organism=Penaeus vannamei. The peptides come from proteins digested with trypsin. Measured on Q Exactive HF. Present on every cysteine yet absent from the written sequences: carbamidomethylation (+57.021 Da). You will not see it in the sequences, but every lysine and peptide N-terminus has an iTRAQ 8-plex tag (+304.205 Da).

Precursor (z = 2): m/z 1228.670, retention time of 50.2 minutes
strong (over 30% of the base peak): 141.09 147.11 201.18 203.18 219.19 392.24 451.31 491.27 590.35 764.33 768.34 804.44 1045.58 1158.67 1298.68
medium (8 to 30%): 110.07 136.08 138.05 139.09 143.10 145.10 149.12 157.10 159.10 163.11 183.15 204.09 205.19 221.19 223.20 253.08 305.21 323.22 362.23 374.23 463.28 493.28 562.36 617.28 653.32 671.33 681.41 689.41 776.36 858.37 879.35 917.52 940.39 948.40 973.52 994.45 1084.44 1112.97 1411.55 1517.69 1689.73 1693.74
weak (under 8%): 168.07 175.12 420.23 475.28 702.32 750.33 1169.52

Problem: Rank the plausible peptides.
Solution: GEVVDIQIPLDYETEK
How sure: 99%

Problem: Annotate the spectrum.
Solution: 136.08 (Imm-Y), 362.23 (b1), 451.31 (y1), 463.28 (a2), 491.27 (b2), 562.36 (a3), 590.35 (b3), 681.41 (y3), 689.41 (b4), 804.44 (b5), 917.52 (b6), 973.52 (y5), 1045.58 (b7), 1158.67 (b8), 1298.68 (y8)

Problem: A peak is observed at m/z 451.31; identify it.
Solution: It is y1 at m/z 451.31: the last residue (K), charge 1+.

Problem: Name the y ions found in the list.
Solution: y1, y3, y5 and y8.

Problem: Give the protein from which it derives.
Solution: Peptidyl-prolyl cis-trans isomerase E (C7M84_000672, A0A3R7N945), residues 30 to 45.

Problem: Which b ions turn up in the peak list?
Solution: b1, b2, b3, b4, b5, b6, b7 and b8.